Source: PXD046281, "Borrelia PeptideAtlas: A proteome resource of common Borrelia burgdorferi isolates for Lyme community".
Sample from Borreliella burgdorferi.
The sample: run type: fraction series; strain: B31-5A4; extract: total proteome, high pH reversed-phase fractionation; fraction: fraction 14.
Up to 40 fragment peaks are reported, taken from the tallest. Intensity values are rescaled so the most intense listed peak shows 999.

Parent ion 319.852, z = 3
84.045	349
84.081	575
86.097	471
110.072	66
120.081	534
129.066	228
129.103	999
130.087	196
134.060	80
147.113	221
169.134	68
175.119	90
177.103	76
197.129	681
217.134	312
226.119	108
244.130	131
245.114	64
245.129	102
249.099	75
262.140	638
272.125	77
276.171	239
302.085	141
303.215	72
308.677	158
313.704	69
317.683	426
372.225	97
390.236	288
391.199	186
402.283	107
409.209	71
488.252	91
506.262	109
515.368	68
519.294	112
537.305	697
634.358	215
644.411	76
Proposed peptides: {"[-18.0106]-EIVPFKDK": "firm"}
Modified residues: cyclisation to pyroglutamate on the N-terminus | Cleavages seen: 5 of 7 | Observed mass: 956.534 Da
Labelled peaks:
  84.045 a1
  84.081 imm(K-NH3)
  86.097 imm(L/I)
  120.081 imm(F)
  129.103 y1-H2O
  130.087 y1-NH3
  147.113 y1
  197.129 a2
  217.134 internal PF-CO
  244.130 y2-H2O
  245.114 y2-NH3
  245.129 internal PF
  262.140 y2
  276.171 internal FK
  308.677 y5-H2O++
  317.683 y5++
  372.225 y3-H2O
  390.236 y3
  391.199 internal FKD
  488.252 internal PFKD
  519.294 y4-H2O
  537.305 y4
  634.358 y5